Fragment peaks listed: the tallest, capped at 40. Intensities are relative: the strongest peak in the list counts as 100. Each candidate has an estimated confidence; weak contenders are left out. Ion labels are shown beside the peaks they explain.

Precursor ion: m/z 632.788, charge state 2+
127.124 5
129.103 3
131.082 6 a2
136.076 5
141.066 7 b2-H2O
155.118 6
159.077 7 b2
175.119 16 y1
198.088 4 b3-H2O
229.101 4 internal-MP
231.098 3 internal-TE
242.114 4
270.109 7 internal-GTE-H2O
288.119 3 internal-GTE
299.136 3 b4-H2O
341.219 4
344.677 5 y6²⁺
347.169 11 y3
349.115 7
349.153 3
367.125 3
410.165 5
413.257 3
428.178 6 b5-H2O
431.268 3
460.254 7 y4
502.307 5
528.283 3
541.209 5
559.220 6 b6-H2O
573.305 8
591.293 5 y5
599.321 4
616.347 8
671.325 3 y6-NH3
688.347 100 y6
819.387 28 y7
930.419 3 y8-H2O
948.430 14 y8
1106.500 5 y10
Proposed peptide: GTGTEMPMIGDR
Probability: 99%
Formula: C50H85N15O19S2 | Calculated monoisotopic mass: 1263.5588 Da | Bonds covered: 8 of 11 | Species: Homo sapiens | Measured neutral mass: 1263.561 Da | Order taken from the database: G1-T2, G3-T4, G10-D11

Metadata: The analysed material came from Homo sapiens. Fragmentation by HCD.